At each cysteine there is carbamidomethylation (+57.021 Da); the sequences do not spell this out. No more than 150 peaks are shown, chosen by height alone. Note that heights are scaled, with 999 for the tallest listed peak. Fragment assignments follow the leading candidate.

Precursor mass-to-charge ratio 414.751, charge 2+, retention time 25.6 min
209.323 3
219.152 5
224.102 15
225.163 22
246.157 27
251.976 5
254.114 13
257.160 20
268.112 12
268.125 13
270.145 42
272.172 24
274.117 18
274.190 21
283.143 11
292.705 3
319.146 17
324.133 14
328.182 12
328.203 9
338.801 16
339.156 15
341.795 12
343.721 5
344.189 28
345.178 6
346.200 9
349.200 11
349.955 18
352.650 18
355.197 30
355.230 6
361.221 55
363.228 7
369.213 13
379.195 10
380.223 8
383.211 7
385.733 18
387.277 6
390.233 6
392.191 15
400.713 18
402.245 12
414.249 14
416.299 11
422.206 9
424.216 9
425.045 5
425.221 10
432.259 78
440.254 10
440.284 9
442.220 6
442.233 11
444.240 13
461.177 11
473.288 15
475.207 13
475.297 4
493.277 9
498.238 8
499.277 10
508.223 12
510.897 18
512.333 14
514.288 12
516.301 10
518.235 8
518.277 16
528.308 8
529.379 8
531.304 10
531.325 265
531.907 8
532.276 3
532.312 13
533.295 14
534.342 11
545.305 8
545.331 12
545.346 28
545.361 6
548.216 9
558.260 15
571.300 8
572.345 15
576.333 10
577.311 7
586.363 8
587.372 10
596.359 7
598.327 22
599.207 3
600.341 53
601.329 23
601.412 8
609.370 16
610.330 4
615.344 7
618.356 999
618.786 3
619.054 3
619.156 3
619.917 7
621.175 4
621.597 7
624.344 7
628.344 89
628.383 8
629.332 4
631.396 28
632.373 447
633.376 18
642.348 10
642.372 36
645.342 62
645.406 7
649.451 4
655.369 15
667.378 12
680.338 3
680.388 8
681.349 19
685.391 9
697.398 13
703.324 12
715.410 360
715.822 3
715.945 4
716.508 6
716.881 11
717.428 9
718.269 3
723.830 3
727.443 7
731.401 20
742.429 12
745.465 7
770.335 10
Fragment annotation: y2+ at 274.19 | y3+ at 361.22 | y5+ at 531.33 | y6+ at 618.36 | y7+ at 715.41 | b4+ at 355.20 | y2-NH3+ at 257.16 | y3-NH3+ at 344.19 | y6-H2O+ at 600.34 | y6-NH3+ at 601.33 | y7-H2O+ at 697.40 | y7-H2O++ at 349.20 | SGLS internal at 345.18 | PSGLS internal at 442.23
Call: LPSGLSVR - 0.99
Modified residues: none
Elemental formula: C36H65N11O11
Protein's organism: Caulobacter vibrioides
Measured neutral mass: 827.487 Da

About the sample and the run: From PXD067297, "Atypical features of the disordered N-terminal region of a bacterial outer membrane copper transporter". Species sampled: Caulobacter vibrioides NA1000. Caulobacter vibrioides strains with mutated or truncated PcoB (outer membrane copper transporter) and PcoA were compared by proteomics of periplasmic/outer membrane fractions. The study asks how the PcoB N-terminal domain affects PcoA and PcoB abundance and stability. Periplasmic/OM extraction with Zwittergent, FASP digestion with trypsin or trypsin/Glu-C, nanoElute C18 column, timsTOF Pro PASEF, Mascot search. Experimental condition: strain: NA1000; medium: PYE. Protein digestion was performed with trypsin. Which instrument? timsTOF Pro.